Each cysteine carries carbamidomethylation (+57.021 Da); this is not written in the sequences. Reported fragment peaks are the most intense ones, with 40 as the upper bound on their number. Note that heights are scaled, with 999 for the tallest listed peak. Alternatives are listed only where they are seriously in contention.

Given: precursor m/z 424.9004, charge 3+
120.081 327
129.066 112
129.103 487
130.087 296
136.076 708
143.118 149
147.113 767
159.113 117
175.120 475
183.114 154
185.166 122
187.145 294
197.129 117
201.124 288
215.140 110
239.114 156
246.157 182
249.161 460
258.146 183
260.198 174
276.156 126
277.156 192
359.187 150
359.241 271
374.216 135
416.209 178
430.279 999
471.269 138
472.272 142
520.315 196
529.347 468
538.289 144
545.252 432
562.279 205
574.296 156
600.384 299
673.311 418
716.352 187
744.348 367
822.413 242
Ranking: {"RAMGEQAVALAR": "very high"}
Monoisotopic mass: 1271.6768 Da
Mass error: +2.0 ppm
Share of listed intensity explained: 40%
Protein match: Propionyl-CoA carboxylase alpha chain, mitochondrial (PCCA, P05165)
Residues: 314-325
Species: Homo sapiens
Stretches of unproven order: R1-M3
Annotated peaks: y4 430.279; y1 175.120; y5 529.347; b5 545.252; b6 673.311; b7 744.348; y6 600.384; y3 359.241; a7 716.352; y2 246.157; b4 416.209; b3 359.187

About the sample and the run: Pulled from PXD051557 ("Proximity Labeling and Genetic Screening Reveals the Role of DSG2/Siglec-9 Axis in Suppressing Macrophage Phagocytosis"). Sample species: Homo sapiens. Sample conditions: strain: A375 melanoma cell line; material: cells; extract: streptavidin enrichment of biotinylated proteins. The enzyme used for digestion was trypsin. The measurements used Q Exactive as the mass spectrometer and HCD for fragmentation.